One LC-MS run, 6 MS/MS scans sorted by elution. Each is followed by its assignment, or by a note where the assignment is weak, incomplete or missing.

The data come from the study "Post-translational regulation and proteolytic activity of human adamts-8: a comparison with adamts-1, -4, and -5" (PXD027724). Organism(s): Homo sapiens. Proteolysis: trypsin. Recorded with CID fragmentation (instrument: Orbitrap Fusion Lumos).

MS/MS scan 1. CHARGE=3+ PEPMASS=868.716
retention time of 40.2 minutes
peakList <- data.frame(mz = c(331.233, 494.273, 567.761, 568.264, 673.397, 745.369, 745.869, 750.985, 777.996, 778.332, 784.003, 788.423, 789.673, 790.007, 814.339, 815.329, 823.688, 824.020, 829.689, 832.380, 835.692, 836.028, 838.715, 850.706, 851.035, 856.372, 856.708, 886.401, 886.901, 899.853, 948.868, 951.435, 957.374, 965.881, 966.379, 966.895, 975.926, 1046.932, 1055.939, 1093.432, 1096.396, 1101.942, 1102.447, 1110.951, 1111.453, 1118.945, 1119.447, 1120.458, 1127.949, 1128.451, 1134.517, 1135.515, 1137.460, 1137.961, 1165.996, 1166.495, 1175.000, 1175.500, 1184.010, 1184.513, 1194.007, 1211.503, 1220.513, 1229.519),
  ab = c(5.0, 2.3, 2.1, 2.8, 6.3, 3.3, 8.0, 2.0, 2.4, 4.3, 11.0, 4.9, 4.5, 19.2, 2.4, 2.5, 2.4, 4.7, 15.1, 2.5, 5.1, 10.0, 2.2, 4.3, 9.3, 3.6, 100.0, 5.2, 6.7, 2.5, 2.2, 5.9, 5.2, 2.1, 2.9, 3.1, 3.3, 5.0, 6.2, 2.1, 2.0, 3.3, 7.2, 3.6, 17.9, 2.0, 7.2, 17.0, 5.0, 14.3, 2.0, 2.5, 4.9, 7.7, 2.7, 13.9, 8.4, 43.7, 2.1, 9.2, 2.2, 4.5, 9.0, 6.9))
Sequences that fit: unidentified
Neutral mass: 2603.126 Da

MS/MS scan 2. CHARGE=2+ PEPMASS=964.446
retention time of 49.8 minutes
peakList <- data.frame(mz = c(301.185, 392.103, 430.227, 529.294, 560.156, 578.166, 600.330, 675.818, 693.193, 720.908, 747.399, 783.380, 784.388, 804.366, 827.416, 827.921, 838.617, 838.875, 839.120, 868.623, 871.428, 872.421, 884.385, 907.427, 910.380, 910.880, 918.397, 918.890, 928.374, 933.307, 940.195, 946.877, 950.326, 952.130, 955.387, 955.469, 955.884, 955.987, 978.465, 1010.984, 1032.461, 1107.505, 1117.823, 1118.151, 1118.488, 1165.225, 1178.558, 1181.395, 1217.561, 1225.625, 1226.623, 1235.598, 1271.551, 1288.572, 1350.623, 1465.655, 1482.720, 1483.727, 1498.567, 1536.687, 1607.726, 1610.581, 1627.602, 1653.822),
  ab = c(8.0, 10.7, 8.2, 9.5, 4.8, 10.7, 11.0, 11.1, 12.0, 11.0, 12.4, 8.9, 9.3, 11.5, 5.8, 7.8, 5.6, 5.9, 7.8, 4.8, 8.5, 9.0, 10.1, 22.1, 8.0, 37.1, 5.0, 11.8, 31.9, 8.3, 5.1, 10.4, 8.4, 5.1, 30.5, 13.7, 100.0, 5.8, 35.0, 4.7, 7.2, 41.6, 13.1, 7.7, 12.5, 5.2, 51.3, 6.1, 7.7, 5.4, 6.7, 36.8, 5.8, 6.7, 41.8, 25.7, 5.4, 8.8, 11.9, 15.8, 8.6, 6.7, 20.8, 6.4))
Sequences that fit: unassigned
Neutral mass: 1926.877 Da

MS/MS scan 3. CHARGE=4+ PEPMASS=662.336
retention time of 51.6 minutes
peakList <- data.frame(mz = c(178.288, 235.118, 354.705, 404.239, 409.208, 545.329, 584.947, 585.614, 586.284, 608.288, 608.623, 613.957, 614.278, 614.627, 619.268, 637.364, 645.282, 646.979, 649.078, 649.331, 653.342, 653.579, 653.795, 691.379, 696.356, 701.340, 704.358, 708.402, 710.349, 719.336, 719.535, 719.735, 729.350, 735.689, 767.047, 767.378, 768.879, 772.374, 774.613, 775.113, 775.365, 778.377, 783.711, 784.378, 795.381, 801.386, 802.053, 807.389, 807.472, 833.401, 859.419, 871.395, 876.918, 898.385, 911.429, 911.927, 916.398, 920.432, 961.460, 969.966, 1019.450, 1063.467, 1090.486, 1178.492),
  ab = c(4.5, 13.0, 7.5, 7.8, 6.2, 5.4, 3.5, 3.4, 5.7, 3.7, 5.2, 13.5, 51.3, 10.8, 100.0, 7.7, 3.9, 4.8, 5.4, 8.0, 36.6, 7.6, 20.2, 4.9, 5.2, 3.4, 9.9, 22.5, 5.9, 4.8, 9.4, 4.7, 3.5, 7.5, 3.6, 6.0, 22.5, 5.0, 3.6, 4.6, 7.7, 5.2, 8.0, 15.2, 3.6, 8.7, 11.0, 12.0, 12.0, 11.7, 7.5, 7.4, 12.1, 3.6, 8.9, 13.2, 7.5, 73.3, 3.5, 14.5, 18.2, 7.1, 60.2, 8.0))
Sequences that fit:
1. LLAPQNAVSSEETNDFKQETLPSK 90%
PTMs: none
Calculated mass: 2645.3184 Da
Protein match: Osteopontin (SPP1, P10451)
Organism: Homo sapiens
Neutral mass: 2645.315 Da
Peaks accounted for: 545.329 = y5, 584.947 = y15^3, 613.957 = y16^3, 637.364 = b6, 646.979 = y17^3, 691.379 = b7-NH3, 704.358 = y12^2, 708.402 = b7, 768.879 = y13^2, 783.711 = y21^3, 807.389 = y22^3, 807.472 = b8, 833.401 = y14^2, 876.918 = y15^2, 911.429 = y16-H2O^2, 911.927 = y16-NH3^2, 920.432 = y16^2, 961.460 = y17-NH3^2, 969.966 = y17^2

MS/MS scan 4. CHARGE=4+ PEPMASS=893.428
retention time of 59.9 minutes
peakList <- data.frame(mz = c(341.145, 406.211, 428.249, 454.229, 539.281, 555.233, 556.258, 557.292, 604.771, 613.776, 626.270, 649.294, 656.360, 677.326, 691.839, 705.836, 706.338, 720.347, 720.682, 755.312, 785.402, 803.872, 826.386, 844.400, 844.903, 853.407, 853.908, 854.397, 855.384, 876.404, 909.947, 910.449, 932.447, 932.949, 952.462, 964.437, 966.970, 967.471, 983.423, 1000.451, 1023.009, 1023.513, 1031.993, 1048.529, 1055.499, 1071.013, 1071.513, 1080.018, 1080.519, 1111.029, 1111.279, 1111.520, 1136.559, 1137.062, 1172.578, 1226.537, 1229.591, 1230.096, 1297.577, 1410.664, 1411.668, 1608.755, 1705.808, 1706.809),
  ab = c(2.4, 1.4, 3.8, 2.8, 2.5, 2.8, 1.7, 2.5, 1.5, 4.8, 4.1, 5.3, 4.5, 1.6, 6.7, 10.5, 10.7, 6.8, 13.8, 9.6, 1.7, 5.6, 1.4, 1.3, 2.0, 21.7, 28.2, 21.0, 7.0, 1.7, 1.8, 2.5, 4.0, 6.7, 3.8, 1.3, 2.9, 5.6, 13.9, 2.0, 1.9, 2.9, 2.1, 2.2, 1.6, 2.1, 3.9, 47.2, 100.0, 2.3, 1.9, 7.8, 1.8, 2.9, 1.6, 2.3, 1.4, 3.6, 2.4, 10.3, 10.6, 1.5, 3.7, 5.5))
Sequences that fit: none found
Neutral mass: 3569.683 Da

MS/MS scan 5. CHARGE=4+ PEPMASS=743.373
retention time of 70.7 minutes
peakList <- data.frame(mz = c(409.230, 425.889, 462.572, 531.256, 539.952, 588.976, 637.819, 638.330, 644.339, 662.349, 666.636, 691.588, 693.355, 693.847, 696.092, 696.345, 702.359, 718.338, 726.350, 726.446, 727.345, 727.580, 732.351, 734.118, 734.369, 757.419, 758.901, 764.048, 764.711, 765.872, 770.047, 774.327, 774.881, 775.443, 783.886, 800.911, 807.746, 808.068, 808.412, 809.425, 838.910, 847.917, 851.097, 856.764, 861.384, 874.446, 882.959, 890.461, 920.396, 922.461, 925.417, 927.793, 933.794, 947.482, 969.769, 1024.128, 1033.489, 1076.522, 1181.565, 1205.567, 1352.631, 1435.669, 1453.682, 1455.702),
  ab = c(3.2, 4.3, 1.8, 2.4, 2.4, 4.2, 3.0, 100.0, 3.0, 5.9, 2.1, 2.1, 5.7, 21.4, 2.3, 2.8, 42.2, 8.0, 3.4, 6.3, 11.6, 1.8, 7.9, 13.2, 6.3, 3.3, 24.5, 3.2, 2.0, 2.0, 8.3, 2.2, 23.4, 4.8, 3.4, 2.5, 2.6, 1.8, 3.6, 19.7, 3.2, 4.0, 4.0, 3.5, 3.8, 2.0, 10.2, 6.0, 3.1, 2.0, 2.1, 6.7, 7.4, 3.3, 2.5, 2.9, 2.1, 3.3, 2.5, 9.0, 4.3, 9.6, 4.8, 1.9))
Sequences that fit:
1. GLSGSFLLDGEEFTIQPQGAGGSLAQPHR with an M+1 precursor 99%
PTMs: none
Calculated mass: 2968.4679 Da
Protein match: A disintegrin and metalloproteinase with thrombospondin motifs 8 (ADAMTS8, Q9UP79)
Organism: Homo sapiens
Neutral mass: 2969.463 Da (M+1 peak)
Peaks accounted for: 409.230 = y3, 425.889 = y13^3, 531.256 = b6-H2O, 539.952 = y16^3, 588.976 = y17^3, 638.330 = y13^2, 644.339 = b7-H2O, 662.349 = b7, 693.355 = y14-H2O^2, 693.847 = y14-NH3^2, 702.359 = y14^2, 732.351 = y21^3, 757.419 = b8-H2O, 758.901 = y15^2, 770.047 = y22^3, 800.911 = y16-NH3^2, 807.746 = y23^3, 809.425 = y16^2, 856.764 = y24^3, 874.446 = y17-NH3^2, 882.959 = y17^2, 890.461 = b9, 933.794 = y27^3, 947.482 = b10, 1076.522 = b11, 1205.567 = b12, 1352.631 = b13, 1435.669 = b14-H2O, 1453.682 = b14

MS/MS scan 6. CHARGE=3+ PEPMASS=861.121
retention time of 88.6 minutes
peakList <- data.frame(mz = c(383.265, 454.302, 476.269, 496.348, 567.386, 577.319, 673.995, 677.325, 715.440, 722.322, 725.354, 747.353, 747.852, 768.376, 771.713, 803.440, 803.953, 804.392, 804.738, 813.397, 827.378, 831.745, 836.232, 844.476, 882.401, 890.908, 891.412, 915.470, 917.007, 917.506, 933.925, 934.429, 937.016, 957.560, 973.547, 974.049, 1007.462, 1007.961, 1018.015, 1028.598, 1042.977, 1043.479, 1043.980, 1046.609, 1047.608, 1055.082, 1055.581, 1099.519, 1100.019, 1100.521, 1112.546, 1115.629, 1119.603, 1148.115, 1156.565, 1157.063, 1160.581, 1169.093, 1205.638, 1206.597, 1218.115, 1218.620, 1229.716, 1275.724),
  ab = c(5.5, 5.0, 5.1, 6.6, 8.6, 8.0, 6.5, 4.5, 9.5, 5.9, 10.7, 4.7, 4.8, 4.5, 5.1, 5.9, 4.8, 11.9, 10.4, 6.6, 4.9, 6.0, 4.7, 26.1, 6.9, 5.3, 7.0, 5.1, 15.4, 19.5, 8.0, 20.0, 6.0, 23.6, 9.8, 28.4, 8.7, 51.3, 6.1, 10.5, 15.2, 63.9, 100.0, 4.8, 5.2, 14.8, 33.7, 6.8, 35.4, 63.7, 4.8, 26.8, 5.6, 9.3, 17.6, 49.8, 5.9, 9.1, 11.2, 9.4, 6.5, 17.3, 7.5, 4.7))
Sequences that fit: unidentified
Neutral mass: 2580.341 Da